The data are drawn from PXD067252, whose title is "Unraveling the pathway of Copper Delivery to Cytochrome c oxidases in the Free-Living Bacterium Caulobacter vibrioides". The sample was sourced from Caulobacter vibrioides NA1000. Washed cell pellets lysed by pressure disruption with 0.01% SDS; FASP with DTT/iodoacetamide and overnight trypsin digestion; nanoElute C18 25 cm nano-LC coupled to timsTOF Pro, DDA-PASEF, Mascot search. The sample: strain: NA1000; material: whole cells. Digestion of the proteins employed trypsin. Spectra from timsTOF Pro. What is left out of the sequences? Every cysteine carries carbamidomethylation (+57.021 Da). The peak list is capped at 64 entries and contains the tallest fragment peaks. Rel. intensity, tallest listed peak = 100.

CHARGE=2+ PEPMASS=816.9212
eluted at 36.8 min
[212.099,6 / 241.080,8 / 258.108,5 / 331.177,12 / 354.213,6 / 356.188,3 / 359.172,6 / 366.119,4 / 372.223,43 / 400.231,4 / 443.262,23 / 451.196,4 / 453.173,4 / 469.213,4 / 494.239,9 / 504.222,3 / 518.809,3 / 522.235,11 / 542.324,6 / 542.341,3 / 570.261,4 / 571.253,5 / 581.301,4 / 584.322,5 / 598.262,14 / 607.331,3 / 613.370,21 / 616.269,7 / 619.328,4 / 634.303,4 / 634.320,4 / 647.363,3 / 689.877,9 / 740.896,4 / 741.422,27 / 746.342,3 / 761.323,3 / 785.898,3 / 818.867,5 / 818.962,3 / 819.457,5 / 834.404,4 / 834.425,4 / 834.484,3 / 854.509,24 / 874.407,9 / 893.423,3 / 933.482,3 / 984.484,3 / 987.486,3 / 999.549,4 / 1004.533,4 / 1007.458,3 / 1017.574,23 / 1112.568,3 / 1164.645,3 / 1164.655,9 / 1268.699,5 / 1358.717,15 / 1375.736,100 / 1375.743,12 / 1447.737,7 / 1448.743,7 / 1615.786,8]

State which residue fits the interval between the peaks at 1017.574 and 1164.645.
It works out to 147.071, which fits phenylalanine (F) (residue mass 147.068).

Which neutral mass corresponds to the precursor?
First m/z − 1.00728, then × 2: 1631.828 Da.

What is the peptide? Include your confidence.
{"EQPNFYIQAVAPGAK": 0.99}

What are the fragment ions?
b2-NH3 at 241.08; b2 at 258.11; y4-H2O at 354.21; int. PNF at 359.17; y4 at 372.22; y5 at 443.26; b4-H2O at 451.20; b4 at 469.21; int. PNFY at 522.24; y6 at 542.32; b5-H2O at 598.26; y7 at 613.37; b5 at 616.27; y8 at 741.42; b6-H2O at 761.32; y9 at 854.51; b7-H2O at 874.41; y10 at 1017.57; y11 at 1164.65; y13-NH3 at 1358.72; y13 at 1375.74

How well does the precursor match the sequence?
The error is -1.8 ppm relative to the theoretical m/z of 816.9227.

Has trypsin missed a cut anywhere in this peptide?
None.